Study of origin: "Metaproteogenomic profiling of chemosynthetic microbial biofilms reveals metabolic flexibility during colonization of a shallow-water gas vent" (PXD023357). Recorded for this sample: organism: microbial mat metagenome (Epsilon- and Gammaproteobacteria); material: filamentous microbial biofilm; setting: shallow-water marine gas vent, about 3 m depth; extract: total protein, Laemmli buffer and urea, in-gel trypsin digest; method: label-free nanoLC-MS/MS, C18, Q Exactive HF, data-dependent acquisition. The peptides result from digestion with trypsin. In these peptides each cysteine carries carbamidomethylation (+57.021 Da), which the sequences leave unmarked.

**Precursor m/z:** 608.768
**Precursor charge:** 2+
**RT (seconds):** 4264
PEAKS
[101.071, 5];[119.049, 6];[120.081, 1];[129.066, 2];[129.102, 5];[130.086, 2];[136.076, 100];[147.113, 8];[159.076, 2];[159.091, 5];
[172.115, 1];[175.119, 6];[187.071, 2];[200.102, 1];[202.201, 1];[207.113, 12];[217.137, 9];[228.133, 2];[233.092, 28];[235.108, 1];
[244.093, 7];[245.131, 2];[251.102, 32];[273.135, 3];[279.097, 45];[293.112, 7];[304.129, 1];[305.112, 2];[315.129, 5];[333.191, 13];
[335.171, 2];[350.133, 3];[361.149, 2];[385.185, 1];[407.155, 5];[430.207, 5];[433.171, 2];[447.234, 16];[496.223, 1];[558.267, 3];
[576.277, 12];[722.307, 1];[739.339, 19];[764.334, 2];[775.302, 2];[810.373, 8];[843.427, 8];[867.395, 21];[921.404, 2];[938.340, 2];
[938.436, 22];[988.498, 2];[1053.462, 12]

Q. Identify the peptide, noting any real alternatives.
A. YDAGAYENWK 99%

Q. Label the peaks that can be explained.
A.
147.113,y1 +K
333.191,y2 +W
447.234,y3 +N
576.277,y4 +E
739.339,y5 +Y
810.373,y6 +A
867.395,y7 +G
938.436,y8 +A
1053.462,y9 +D
279.097,b2 +YD
350.133,b3 +A
407.155,b4 +G
129.102,y1-H2O
130.086,y1-NH3
430.207,y3-NH3
558.267,y4-H2O
722.307,y5-NH3
921.404,y8-NH3
251.102,a2
101.071,internal AG-CO
129.066,internal AG
159.076,internal DA-CO
187.071,internal DA
200.102,internal AGA
207.113,internal AY-CO
235.108,internal AY
244.093,internal EN
293.112,internal YE
315.129,internal DAGA
136.076,imm(Y)
159.091,imm(W)